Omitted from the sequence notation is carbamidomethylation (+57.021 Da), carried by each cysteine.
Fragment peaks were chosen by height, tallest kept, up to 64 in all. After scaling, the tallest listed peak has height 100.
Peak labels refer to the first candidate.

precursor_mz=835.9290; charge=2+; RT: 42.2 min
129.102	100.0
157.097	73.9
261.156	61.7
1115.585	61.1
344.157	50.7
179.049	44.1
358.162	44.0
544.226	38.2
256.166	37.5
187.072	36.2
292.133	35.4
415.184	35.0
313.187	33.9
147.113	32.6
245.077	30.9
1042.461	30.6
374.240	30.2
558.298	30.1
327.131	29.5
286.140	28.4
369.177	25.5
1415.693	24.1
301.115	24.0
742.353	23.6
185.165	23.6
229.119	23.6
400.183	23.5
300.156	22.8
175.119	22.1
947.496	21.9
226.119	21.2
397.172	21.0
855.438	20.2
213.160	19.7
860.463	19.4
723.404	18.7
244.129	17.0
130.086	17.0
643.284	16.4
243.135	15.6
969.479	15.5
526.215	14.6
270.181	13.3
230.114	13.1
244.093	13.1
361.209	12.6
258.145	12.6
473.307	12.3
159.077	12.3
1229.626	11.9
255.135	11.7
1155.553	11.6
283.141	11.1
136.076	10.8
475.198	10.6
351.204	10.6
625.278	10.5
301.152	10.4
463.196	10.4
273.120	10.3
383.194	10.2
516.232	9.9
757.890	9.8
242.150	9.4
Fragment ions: 147.113 (y1 +K), 261.156 (y2 +N), 374.240 (y3 +L), 473.307 (y4 +V), 723.404 (y6 +SY), 860.463 (y7 +H), 947.496 (y8 +S), 1115.585 (y10 +PA), 558.298 (y10 2+), 1229.626 (y11 +N), 1415.693 (y13 +GE), 757.890 (y14 2+ +V), 157.097 (b1 +(+43.01)-L), 256.166 (b2 +V), 313.187 (b3 +G), 130.086 (y1-NH3), 244.129 (y2-NH3), 129.102 (a1), 283.141 (NPA internal), 286.140 (VGE internal), 301.115 (GEN internal), 400.183 (VGEN internal), 475.198 (SHSY internal), 643.284 (PASHSY internal), 136.076 (imm(Y))
Best hit: (+43.01)-LVGENPASHSYVLNK
How sure: near certain, 99%
Other contenders: none
Molecular formula: C73H115N21O24
Theoretical neutral mass: 1669.8424 Da
Matched intensity: 47%
Bond coverage: 12 of 14
Protein match: Bifunctional methylenetetrahydrofolate dehydrogenase/cyclohydrolase, mitochondrial (MTHFD2, P13995)
Taxon: Homo sapiens
Residues the ladder does not order: P6-A7, S10-Y11

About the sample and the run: Material from Homo sapiens was analysed. Sample details: clinical group: histologically normal; time: adult; material: monocytes; extract: basic reversed-phase peptide fractionation; method: basic reversed-phase fractionation, LTQ Orbitrap Elite; fraction: 10. Tandem mass spectra were obtained by HCD.